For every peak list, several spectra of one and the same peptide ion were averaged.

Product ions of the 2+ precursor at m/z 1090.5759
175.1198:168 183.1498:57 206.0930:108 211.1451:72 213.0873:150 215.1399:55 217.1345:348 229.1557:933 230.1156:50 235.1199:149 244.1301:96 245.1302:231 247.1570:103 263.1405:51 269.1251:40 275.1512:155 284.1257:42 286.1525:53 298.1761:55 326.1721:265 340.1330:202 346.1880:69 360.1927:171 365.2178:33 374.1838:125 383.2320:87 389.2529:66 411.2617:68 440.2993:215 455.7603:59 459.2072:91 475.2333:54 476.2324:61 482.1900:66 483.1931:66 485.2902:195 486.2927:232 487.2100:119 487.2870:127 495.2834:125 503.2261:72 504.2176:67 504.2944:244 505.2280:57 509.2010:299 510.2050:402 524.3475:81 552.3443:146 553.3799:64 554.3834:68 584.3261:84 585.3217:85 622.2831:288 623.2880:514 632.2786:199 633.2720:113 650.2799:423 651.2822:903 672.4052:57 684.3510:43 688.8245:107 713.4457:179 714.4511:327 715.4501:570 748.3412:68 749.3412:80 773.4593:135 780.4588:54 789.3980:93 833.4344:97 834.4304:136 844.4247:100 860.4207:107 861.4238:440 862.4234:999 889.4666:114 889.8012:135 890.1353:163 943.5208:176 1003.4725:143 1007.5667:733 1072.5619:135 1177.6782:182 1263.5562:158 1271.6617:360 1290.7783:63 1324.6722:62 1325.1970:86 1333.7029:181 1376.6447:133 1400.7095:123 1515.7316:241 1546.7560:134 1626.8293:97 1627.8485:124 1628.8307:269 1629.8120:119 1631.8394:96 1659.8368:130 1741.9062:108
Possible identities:
1) PDILLLDEPTNNLDIDTIR (0.99)
Chemical formula: C95H158N24O34 | Share of listed intensity explained: 14% | Protein match: Probable ATP-binding protein YbiT (ybiT, P0A9U3) | Position in protein: 174-192
What each peak is: y1 +R at 175.1198 | y3 +TI at 389.2529 | y11 at 1271.6617 | y12 +E at 1400.7095 | y13 +D at 1515.7316 | y14 +L at 1628.8307 | y15 +L at 1741.9062 | b2 +PD at 213.0873 | b3 +I at 326.1721 | b5 +LL at 552.3443 | b7 +LD at 780.4588 | b14-NH3 at 1546.7560 | b15-NH3 at 1659.8368 | a3 at 298.1761 | a5 at 524.3475 | y14 isotope at 1629.8120

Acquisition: The sample under study is from Escherichia coli. The peptide ions were fragmented by HCD.